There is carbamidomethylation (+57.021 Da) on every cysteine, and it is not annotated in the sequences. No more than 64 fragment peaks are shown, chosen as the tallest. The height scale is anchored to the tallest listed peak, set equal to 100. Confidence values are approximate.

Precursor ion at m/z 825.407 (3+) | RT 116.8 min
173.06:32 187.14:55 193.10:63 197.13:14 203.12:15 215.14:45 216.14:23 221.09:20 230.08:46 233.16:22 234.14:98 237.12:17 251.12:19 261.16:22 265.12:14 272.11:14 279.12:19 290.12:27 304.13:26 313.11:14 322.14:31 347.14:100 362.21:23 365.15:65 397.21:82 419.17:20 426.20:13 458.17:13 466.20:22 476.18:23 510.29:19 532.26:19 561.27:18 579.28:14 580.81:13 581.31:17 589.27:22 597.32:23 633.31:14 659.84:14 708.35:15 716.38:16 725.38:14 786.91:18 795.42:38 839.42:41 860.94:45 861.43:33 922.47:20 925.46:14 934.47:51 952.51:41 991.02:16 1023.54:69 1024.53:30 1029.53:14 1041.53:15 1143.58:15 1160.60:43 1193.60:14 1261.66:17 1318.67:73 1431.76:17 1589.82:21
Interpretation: GDGYTLFMGTIGTHAINQSLYSK (confident, 99%)
Molecular formula: C110H168N28O35S; Monoisotopic mass: 2473.1948 Da; Protein: Extra-cytoplasmic Solute Receptor (bug, Q1LH33); Position in protein: 95-117; Taxon: Cupriavidus metallidurans; Peptide ends: one end was not made by the enzyme
Ion assignments: 234.14: y2, 397.21: y3, 510.29: y4, 597.32: y5, 725.38: y6, 839.42: y7, 952.51: y8, 1023.54: y9, 1160.60: y10, 580.81: y10++, 1261.66: y11, 1318.67: y12, 659.84: y12++, 1431.76: y13, 716.38: y13++, 1589.82: y15, 795.42: y15++, 860.94: y16++, 934.47: y17++, 991.02: y18++, 1041.53: y19++, 173.06: b2, 230.08: b3, 216.14: y2-H2O, 708.35: y6-NH3, 1143.58: y10-NH3, 786.91: y15-NH3++, 925.46: y17-H2O++, 476.18: b5-H2O, 589.27: b6-H2O, 187.14: internal TL-CO, 193.10: internal GY-CO, 197.13: internal TL-H2O, 215.14: internal TL, 221.09: internal GY, 233.16: internal LF-CO, 237.12: internal YT-CO, 251.12: internal FM-CO, 261.16: internal LF, 265.12: internal YT, 272.11: internal MGT-H2O, 279.12: internal FM, 290.12: internal MGT, 304.13: internal GYT-H2O, 322.14: internal GYT, 362.21: internal TLF, 581.31: y10++ isotope

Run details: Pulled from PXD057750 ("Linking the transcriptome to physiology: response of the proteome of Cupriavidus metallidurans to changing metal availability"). In terms of species, the sample is from Cupriavidus metallidurans CH34. Recorded for this sample: medium: Tris-buffered mineral salt medium with sodium gluconate. Cleaved with trypsin. Mass spectrometer Orbitrap Exploris 480, fragmentation HCD.